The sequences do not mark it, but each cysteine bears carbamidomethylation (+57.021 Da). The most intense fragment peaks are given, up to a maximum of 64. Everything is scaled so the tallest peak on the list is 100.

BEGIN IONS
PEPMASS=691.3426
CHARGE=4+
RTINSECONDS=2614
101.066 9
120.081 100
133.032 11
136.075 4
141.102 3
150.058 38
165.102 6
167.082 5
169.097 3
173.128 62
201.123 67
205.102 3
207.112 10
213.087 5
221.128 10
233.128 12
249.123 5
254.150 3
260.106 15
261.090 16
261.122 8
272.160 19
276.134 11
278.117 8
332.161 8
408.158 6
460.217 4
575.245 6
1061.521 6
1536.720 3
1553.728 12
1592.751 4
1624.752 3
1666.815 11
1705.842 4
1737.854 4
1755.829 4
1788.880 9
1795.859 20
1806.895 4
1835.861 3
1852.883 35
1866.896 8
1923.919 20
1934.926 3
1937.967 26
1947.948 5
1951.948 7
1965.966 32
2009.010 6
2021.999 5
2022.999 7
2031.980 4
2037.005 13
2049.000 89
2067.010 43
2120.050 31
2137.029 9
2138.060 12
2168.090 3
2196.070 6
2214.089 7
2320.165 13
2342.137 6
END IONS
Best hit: SLAPYAQDTQEKLNHQLEGLTFQM (prob. 0.90)
Monoisotopic mass: 2761.3381 Da
Precursor error: +1.1 ppm
Backbone bonds with an ion: 7 of 23
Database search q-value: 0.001
Species: Homo sapiens
Measured neutral mass: 2761.341 Da
Order not fixed by the main ion series: S1-L2, P4-Q7, D8-L17, G19-F22
Explained peaks:
y1	150.058
y2	278.117
y17	2031.980
b2	201.123
b3	272.160
b17	1937.967
b18	2067.010
y2-H2O	260.106
y2-NH3	261.090
y3-NH3	408.158
b3-H2O	254.150
b18-H2O	2049.000
b21-H2O	2320.165
a2	173.128
int AP-CO	141.102
int AP	169.097
int TF-CO	221.128
int PY-CO	233.128
int TF	249.123
int PY	261.122
int FQ	276.134
int APY	332.161
int PYAQ	460.217
int PYAQD	575.245
imm(F)	120.081
imm(Y)	136.075

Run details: Species: Homo sapiens. Sample details: material: serum. No protease step here; the peptides were measured undigested. Measurements were performed with Q Exactive as the instrument.